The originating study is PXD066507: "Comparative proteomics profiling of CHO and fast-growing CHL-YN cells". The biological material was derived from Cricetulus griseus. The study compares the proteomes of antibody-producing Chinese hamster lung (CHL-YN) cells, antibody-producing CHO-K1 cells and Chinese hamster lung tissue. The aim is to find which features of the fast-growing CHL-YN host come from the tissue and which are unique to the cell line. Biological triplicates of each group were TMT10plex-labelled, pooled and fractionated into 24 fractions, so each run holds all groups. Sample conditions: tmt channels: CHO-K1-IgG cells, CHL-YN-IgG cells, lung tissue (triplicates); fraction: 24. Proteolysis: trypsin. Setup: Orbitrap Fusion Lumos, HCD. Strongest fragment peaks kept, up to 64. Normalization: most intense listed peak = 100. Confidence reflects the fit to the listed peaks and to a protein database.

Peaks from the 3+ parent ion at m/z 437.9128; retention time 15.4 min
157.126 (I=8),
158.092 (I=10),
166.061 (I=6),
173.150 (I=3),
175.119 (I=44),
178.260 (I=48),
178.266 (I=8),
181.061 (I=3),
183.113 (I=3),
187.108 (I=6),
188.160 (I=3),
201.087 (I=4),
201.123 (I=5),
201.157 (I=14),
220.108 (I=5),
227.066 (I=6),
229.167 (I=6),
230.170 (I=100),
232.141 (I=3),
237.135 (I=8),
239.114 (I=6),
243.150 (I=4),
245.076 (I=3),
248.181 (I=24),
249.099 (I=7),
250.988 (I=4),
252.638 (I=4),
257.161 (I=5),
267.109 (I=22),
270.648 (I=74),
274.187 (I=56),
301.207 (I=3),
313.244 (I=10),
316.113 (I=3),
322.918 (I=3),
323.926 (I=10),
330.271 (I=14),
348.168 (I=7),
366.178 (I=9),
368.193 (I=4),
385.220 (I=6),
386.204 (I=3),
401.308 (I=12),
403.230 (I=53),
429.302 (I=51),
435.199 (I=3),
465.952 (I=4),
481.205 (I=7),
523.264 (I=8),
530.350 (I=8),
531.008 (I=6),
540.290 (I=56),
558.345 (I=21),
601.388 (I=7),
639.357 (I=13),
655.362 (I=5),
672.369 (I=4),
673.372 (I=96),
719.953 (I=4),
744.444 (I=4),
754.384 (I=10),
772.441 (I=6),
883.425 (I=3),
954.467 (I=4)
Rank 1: K[TMT6plex]AEDVHEVR
Probability: 99%
Lower-ranked matches: n/a
PTMs: a TMT 6/10/11-plex tag on K1; Theoretical neutral mass: 1310.7146 Da; Error: +1.5 ppm; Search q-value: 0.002; Observed mass: 1310.717 Da; Order not shown by the fragments: none
Interpreted peaks: 175.119 y1; 274.187 y2; 403.230 y3; 540.290 y4; 270.648 y4++; 639.357 y5; 754.384 y6; 883.425 y7; 954.467 y8; 429.302 b2; 558.345 b3; 673.372 b4; 772.441 b5; 158.092 y1-NH3; 257.161 y2-NH3; 385.220 y3-H2O; 386.204 y3-NH3; 523.264 y4-NH3; 655.362 b4-H2O; 330.271 a1; 401.308 a2; 530.350 a3; 744.444 a5; 201.087 int. AE; 227.066 int. ED-H2O; 237.135 int. VH; 239.114 int. HE-CO; 245.076 int. ED; 249.099 int. HE-H2O; 267.109 int. HE; 316.113 int. AED; 348.168 int. VHE-H2O; 366.178 int. VHE; 481.205 int. EDVH; 230.170 whole tag